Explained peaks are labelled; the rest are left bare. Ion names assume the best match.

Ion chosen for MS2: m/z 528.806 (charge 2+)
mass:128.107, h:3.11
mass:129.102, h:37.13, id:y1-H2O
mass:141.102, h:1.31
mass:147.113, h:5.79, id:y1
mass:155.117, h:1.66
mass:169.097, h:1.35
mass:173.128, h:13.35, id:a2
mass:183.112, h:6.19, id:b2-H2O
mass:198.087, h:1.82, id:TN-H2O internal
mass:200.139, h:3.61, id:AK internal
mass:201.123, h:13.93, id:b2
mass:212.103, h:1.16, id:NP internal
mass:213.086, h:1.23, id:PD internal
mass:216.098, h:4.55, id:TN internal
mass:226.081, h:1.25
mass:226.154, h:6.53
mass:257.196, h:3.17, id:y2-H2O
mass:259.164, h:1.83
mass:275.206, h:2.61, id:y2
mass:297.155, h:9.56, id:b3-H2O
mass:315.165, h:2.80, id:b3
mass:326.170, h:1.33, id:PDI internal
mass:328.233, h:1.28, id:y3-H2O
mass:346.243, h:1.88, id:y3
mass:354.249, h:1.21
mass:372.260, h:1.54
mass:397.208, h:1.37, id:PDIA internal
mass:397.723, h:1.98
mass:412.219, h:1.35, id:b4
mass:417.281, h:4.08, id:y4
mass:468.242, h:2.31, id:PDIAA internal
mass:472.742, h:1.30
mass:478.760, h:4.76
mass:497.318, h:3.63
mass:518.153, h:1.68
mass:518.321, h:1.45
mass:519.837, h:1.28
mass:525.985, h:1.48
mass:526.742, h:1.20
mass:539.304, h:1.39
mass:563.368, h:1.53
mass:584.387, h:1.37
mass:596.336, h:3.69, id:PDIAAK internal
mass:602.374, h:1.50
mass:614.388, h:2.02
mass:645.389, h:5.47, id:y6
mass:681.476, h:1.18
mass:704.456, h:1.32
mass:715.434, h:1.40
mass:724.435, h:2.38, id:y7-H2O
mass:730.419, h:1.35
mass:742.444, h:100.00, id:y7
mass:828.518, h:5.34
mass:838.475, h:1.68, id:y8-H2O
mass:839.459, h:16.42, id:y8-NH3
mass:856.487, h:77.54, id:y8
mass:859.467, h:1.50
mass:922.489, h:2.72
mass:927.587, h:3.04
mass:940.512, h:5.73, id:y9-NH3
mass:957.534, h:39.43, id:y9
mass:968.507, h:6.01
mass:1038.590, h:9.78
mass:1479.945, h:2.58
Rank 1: VTNPDIAAKK - high, 99%
Modified residues: none | Molecular formula: C46H81N13O15 | Monoisotopic mass: 1055.5975 Da | Bonds covered: 8 of 9 | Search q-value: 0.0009 | Protein: Small subunit processome component 20 homolog (UTP20, O75691) | Position in protein: 2736-2745 | Organism: Homo sapiens

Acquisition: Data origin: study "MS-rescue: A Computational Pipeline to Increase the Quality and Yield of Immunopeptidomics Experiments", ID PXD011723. The material is from Homo sapiens. No protease was used to prepare these peptides. Instrument of acquisition: Orbitrap Fusion Lumos.